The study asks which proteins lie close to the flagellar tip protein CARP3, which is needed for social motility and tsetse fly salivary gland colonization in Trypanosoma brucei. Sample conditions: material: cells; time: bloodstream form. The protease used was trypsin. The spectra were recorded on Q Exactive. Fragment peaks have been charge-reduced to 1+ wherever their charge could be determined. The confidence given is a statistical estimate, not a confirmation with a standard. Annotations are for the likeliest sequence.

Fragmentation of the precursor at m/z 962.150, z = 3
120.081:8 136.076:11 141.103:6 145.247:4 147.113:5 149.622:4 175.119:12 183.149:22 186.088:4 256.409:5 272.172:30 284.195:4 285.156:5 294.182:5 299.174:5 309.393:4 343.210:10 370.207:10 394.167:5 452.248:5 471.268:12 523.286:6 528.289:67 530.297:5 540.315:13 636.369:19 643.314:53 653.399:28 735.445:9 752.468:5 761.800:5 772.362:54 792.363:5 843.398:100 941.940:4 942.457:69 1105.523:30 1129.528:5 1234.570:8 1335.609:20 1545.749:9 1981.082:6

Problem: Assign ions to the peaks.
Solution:
175.119: y1 +R
272.172: y2 +P
343.210: y3 +A
471.268: y5 +GA
528.289: y6 +G
643.314: y7 +N(+0.98)
772.362: y8 +E
843.398: y9 +A
942.457: y10 +V
1105.523: y11 +Y
1234.570: y12 +E
1335.609: y13 +T
1545.749: y15 +PI
299.174: b3 +LAN
370.207: b4 +A
540.315: b6 +VA
653.399: b7 +L
752.468: b8 +V
452.248: b5-NH3
523.286: b6-NH3
636.369: b7-NH3
735.445: b8-NH3
186.088: int(AN)
284.195: int(VAL)
285.156: int(NAV)
136.076: Imm-Y

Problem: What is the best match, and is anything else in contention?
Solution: LANAVALVADASDQPITEYVAEN(+0.98)GGAAPR
Conf.: 0.99

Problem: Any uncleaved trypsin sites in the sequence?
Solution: No missed cleavages.

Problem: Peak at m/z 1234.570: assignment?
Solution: The signal at m/z 1234.570 corresponds to y12, namely the last 12 residues (EYVAENGGAAPR), charge 1+.

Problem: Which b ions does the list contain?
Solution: b3, b4, b6, b7 and b8.

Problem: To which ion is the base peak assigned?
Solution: That peak, m/z 843.398, is y9: the last 9 residues (AENGGAAPR), charge 1+.